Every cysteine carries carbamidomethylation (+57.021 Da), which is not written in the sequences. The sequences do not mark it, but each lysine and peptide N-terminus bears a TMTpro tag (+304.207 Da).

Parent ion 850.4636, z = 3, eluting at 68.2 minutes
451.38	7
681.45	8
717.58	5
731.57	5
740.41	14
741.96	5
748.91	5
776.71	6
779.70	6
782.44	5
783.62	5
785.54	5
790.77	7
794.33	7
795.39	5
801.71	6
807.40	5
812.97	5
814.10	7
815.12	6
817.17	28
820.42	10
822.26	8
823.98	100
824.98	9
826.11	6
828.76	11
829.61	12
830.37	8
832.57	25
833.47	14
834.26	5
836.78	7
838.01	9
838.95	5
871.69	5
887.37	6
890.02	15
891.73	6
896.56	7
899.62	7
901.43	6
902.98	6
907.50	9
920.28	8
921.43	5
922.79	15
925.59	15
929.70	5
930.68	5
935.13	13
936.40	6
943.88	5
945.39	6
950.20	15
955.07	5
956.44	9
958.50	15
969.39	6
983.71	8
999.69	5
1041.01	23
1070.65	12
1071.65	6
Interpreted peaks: {"451.38": "y1", "681.45": "y3", "740.41": "y11++", "822.26": "y12++", "907.50": "b6", "922.79": "y5", "935.13": "b15++", "1070.65": "b7", "1071.65": "b7 isotope"}
Candidates, best first: {"FPASSLYPSGSQTQIETK": "fairly confident, 90%"}
Modified residues: only the fixed ones | Error: +0.8 ppm | Bonds covered: 5 of 17 | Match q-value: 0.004 | Taxon: Homo sapiens | Stretches of unproven order: F1-L6, P8-T13, Q14-I15, E16-T17

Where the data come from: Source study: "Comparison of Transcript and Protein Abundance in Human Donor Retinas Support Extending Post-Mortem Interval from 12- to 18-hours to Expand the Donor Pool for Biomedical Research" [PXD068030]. Source species: Homo sapiens. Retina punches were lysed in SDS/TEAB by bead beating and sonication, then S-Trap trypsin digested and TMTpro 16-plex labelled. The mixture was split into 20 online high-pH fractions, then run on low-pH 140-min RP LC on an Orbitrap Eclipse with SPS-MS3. Conditions of this sample: material: retina (macular punch inferior to fovea); mixed in multiplex: post-mortem interval 12 h and 18 h, 7 donors; fraction: high pH fraction 28% acetonitrile. The enzyme used for digestion was trypsin. The mass spectrometer used was Orbitrap Eclipse, with CID as the fragmentation method. The fragment scans are low resolution (about ±0.5 m/z).